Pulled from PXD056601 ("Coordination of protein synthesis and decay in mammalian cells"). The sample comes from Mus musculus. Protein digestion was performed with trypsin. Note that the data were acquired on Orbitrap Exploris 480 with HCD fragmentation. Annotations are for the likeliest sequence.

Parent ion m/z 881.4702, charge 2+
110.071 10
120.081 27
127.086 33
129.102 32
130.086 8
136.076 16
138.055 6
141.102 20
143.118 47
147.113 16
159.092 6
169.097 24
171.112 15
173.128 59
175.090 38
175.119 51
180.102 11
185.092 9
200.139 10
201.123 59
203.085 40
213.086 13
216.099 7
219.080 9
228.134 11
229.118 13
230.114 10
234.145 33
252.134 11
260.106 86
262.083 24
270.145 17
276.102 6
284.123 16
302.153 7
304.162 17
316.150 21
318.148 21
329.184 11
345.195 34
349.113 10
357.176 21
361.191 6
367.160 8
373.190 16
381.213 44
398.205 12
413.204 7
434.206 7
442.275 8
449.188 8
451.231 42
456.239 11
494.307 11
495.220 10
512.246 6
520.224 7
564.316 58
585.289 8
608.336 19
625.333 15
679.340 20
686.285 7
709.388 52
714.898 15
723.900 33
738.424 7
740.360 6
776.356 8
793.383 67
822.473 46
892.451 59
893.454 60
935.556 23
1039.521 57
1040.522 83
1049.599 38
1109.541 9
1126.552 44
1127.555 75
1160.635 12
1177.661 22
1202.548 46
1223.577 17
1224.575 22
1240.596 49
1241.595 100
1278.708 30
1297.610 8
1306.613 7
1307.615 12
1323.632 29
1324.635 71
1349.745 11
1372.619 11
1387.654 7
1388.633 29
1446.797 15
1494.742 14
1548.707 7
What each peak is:
147.113 y1
234.145 y2
381.213 y3
608.336 y5
709.388 y6
822.473 y7
935.556 y8
1049.599 y9
1177.661 y10
1278.708 y11
1349.745 y12
1446.797 y13
723.900 y13 2+
201.123 b2
316.150 b3
413.204 b4
585.289 b6
129.102 y1-H2O
130.086 y1-NH3
1160.635 y10-NH3
714.898 y13-H2O 2+
173.128 a2
252.134 int(PAT-H2O)
270.145 int(PAT)
284.123 int(DPA)
329.184 int(ITN)
398.205 int(PATQ)
512.246 int(PATQN)
625.333 int(PATQNL)
120.081 immonium F
Leading candidate: SLDPATQNLITNIFSK (prob. 99%)
Modified residues: none; Precursor mass error: -2.8 ppm; Bond coverage: 13 of 15; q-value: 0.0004; Protein: Protein mono-ADP-ribosyltransferase PARP3 (Parp3, Q3ULW8); Protein positions: 183-198; Measured neutral mass: 1760.926 Da